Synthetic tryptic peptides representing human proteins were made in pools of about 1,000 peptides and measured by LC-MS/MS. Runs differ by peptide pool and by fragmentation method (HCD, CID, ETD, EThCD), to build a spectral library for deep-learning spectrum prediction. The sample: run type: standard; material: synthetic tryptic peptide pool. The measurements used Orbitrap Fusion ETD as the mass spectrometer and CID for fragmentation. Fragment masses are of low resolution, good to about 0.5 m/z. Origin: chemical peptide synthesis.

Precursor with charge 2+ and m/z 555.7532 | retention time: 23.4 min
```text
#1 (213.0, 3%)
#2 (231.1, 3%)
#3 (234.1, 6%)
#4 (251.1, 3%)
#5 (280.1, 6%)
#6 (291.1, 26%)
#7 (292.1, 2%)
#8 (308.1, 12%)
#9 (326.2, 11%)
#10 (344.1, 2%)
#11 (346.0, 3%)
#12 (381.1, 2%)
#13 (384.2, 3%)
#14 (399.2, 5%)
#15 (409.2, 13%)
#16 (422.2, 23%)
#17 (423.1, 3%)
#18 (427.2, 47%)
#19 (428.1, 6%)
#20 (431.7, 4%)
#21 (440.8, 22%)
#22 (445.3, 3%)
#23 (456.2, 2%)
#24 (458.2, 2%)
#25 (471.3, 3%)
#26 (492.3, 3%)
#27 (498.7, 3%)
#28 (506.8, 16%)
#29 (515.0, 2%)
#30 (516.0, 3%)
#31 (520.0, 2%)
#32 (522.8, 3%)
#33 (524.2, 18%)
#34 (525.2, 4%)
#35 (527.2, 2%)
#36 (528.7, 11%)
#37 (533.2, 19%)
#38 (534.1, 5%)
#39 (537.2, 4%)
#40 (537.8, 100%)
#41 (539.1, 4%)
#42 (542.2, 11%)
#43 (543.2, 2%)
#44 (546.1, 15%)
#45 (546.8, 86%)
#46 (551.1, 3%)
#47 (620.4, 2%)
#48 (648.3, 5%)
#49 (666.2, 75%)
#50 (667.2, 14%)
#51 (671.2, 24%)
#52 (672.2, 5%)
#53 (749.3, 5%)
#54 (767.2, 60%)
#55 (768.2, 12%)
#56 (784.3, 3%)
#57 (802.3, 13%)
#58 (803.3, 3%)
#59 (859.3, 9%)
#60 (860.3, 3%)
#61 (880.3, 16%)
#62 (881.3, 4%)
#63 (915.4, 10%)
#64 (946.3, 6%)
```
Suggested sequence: ETLTDEMGSK - 99%
Modified residues: none; Molecular formula: C44H75N11O20S; Monoisotopic mass: 1109.4911 Da; Precursor error: +0.7 ppm; Backbone bonds with an ion: 7 of 9; Observed mass: 1109.492 Da
Ions assigned:
m/z 213.0: b2-H2O
m/z 231.1: b2
m/z 234.1: y2
m/z 291.1: y3
m/z 326.2: b3-H2O
m/z 344.1: b3
m/z 384.2: y7++
m/z 422.2: y4
m/z 423.1: y4 isotope
m/z 427.2: b4-H2O
m/z 428.1: b4-H2O isotope
m/z 440.8: y8++
m/z 445.3: b4
m/z 533.2: y5-H2O
m/z 542.2: b5-H2O
m/z 543.2: b5-H2O isotope
m/z 546.8: prec-H2O++
m/z 551.1: y5
m/z 648.3: y6-H2O
m/z 666.2: y6
m/z 667.2: y6 isotope
m/z 671.2: b6-H2O
m/z 672.2: b6-H2O isotope
m/z 749.3: y7-H2O
m/z 767.2: y7
m/z 768.2: y7 isotope
m/z 802.3: b7-H2O
m/z 803.3: b7-H2O isotope
m/z 859.3: b8-H2O
m/z 860.3: b8-H2O isotope
m/z 880.3: y8
m/z 881.3: y8 isotope
m/z 946.3: b9-H2O